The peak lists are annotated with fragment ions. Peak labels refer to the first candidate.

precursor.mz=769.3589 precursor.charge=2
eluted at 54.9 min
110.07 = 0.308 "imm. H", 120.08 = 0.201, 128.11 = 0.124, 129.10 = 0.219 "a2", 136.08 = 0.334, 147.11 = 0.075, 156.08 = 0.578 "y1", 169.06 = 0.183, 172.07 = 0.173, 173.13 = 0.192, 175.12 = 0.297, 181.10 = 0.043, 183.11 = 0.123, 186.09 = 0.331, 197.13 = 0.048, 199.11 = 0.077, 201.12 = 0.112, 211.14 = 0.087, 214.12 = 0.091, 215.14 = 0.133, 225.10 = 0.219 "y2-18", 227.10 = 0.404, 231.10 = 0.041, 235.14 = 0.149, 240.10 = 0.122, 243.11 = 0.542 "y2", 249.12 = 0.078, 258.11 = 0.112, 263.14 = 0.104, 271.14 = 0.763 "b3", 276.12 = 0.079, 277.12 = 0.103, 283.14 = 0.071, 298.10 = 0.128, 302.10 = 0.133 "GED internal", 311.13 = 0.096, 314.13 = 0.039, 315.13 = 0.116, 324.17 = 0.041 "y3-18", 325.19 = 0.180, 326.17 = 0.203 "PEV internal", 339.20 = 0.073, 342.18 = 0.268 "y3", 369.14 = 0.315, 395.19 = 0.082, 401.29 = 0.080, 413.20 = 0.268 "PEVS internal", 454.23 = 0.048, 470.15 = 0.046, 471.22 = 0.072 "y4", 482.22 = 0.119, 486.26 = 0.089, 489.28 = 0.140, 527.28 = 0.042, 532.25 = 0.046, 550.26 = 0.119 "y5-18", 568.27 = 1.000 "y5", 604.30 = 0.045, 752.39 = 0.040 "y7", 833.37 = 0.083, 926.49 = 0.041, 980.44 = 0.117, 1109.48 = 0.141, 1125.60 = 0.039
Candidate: VGNVGEDDAIPEVSH [99%]
Error: -1.5 ppm
Intensity explained: 44%
Backbone bonds with an ion: 7 of 14
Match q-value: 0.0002
Taxon: Saccharomyces cerevisiae
Observed mass: 1536.703 Da
Peptide ends: one end was not made by the enzyme
Stretches of unproven order: V1-N3, V4-D8, A9-I10

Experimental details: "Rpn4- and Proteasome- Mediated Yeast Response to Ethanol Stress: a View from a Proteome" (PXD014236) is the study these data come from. The sample analysed here came from Saccharomyces cerevisiae. Sample conditions: medium: YPD. Proteolysis: trypsin. The measurements were made on Q Exactive HF.